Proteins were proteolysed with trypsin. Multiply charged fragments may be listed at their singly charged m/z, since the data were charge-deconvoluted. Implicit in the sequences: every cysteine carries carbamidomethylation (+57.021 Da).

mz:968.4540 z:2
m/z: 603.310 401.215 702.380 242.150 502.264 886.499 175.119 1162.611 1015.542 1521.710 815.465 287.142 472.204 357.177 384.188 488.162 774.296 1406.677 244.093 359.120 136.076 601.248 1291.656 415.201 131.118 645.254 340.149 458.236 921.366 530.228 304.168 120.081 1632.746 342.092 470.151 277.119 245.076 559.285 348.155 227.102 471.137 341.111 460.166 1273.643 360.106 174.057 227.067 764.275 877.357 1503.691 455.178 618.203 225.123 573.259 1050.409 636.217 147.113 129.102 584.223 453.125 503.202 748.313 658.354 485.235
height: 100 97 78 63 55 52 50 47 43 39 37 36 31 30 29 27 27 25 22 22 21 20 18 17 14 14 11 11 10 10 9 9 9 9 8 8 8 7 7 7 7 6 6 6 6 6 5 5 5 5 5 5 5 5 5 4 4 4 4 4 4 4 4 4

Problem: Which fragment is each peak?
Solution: 175.119 y1 +R | 401.215 y3 +PE | 502.264 y4 +T | 603.310 y5 +T | 702.380 y6 +V | 815.465 y7 +L | 886.499 y8 +A | 1015.542 y9 +E | 1162.611 y10 +F | 1291.656 y11 +E | 1406.677 y12 +D | 1521.710 y13 +D | 174.057 b1 +(ac)-M | 287.142 b2 +I | 415.201 b3 +Q | 530.228 b4 +D | 645.254 b5 +D | 774.296 b6 +E | 921.366 b7 +F | 1050.409 b8 +E | 1632.746 b14 | 384.188 y3-NH3 | 485.235 y4-NH3 | 1273.643 y11-H2O | 1503.691 y13-H2O | 227.067 internal-DE-H2O | 227.102 internal-PE | 242.150 internal-IQ | 244.093 internal-QD | 245.076 internal-DE | 277.119 internal-EF | 342.092 internal-DDE-H2O | 348.155 internal-FEA | 357.177 internal-IQD | 359.120 internal-QDD | 360.106 internal-DDE | 472.204 internal-IQDD | 488.162 internal-QDDE | 120.081 immonium F

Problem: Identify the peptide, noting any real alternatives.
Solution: (ac)-MIQDDEFEALVTTPER
Assignment confidence: 0.99

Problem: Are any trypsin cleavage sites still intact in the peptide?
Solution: Missed sites: 0.

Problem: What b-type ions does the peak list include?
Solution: b1, b2, b3, b4, b5, b6, b7, b8 and b14.

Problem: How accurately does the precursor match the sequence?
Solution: The calculated value is m/z 968.4539, and the resulting error is +0.1 ppm.